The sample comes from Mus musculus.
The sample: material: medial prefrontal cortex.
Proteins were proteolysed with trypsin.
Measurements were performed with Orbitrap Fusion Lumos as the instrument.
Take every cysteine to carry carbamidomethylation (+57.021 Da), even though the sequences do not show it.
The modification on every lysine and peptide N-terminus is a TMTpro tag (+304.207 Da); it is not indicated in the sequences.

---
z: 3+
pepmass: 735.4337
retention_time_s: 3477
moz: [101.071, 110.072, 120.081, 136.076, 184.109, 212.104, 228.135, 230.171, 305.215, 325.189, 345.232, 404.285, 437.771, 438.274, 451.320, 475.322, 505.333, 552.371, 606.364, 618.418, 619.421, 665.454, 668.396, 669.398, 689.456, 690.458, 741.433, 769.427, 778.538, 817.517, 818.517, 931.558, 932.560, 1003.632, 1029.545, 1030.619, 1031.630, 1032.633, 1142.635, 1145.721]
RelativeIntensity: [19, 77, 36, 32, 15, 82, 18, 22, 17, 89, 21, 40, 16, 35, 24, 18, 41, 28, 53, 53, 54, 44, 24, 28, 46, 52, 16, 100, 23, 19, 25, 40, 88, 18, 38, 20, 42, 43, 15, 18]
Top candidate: GLMYPYIFHILTK
Reliability: 0.99
Competing matches: nothing close
Modifications: only the fixed ones
Chemical formula: C95[13C]14H168N18[15N]4O23S
Intensity explained: 35%
Bond coverage: 9 of 12
From protein: Constitutive coactivator of PPAR-gamma-like protein 1 (FAM120A, Q6A0A9)
Residues: 564-576
Fragment annotation:
| m/z | ion |
|---|---|
| 451.320 | y1 |
| 552.371 | y2 |
| 665.454 | y3 |
| 778.538 | y4 |
| 475.322 | b2 |
| 606.364 | b3 |
| 769.427 | b4 |
| 1029.545 | b6 |
| 1142.635 | b7 |
| 741.433 | a4 |
| 110.072 | imm H |
| 120.081 | imm F |
| 136.076 | imm Y |
| 305.215 | tag ion |